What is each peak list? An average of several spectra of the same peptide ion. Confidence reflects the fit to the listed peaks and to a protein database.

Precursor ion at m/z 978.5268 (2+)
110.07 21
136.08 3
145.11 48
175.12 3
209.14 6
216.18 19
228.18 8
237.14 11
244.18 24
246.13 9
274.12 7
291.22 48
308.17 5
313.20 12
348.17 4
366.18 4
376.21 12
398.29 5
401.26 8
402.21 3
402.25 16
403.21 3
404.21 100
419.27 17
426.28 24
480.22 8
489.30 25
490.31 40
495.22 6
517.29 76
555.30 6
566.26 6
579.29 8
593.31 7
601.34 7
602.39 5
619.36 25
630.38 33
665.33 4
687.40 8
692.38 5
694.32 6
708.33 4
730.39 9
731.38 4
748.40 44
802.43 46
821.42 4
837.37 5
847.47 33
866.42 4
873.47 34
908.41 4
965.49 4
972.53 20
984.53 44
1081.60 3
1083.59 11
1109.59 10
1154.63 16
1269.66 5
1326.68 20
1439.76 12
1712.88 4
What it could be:
1. [iTRAQ4plex]-VC[Carbamidomethyl]ILGDAVHVEEAQK[iTRAQ4plex], near certain, 99%
Monoisotopic mass: 1955.0390 Da; Cleavages seen: 14 of 14; Order taken from the database: none
Labelled peaks:
mz,ion
291.22,y1
419.27,y2
490.31,y3
619.36,y4
748.40,y5
847.47,y6
984.53,y7
1083.59,y8
1154.63,y9
1269.66,y10
1326.68,y11
1439.76,y12
1712.88,y14
244.18,b1
404.21,b2
517.29,b3
630.38,b4
687.40,b5
802.43,b6
873.47,b7
972.53,b8
1109.59,b9
555.30,b9 2+
401.26,y2-H2O
402.25,y2-NH3
601.34,y4-H2O
730.39,y5-H2O
216.18,a1
376.21,a2
489.30,a3
602.39,a4
1081.60,a9
209.14,int VH-CO
237.14,int VH
246.13,int C[Carbamidomethyl]I-CO
274.12,int C[Carbamidomethyl]I
308.17,int AVH
348.17,int HVE-H2O
366.18,int HVE
495.22,int HVEE
110.07,H immonium
145.11,intact tag
731.38,y5-H2O isotope

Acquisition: The sample was prepared from Plasmodium falciparum. Fragmentation mode: HCD.